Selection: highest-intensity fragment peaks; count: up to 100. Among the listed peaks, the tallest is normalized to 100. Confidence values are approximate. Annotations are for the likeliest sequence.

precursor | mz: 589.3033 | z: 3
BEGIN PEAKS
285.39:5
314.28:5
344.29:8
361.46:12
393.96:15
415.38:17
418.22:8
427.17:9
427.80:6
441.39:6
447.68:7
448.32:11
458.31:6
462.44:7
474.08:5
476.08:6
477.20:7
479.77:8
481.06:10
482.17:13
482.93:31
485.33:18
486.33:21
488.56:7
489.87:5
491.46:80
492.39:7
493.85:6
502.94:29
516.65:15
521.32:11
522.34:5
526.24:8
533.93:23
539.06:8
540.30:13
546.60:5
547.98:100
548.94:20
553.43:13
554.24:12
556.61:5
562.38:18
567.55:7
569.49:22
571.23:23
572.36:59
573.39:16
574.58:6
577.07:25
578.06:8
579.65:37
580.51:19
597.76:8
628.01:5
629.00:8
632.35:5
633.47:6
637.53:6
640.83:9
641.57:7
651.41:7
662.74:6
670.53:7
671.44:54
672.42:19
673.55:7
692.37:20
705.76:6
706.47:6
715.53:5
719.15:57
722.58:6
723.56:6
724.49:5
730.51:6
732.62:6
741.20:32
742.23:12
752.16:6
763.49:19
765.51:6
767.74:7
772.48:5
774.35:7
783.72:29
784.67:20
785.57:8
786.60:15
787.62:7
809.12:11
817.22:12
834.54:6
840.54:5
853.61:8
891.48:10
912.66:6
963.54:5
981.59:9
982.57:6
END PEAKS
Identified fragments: b9²⁺ = 547.98, b8²⁺ = 491.46, y4 = 572.36, y5 = 671.44, y12²⁺ = 741.20, y5 13C = 672.42, y3 = 485.33, y4 13C = 573.39, y13³⁺ = 540.30, y8²⁺ or b4-NH3 = 521.32, b7²⁺ = 427.17, b11²⁺ = 640.83, b8 = 981.59, b10²⁺ = 597.76, b7 = 853.61, b3 = 441.39, b8 13C = 982.57, b5 = 637.53, y7 = 912.66
ID: FHRPVSEQIVSFYR with an M+1 precursor
Confidence: 0.70
Lower-ranked matches: FHRPVSEQ[Deamidated]IVSFYR [0.20]
Protein match: Dedicator of cytokinesis protein 1 (Dock1, Q8BUR4)
Location: 1417-1430
Measured neutral mass: 1764.888 Da (M+1 peak)

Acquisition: Sampled organism(s): Mus musculus. The sample: run type: fraction series; material: brain; extract: whole proteome, in-gel tryptic digest; fraction: 3. The peptides come from proteins digested with trypsin. Acquisition details: instrument LTQ Orbitrap, fragmentation CID. Fragments were measured at unit resolution, so match them within 0.5 m/z.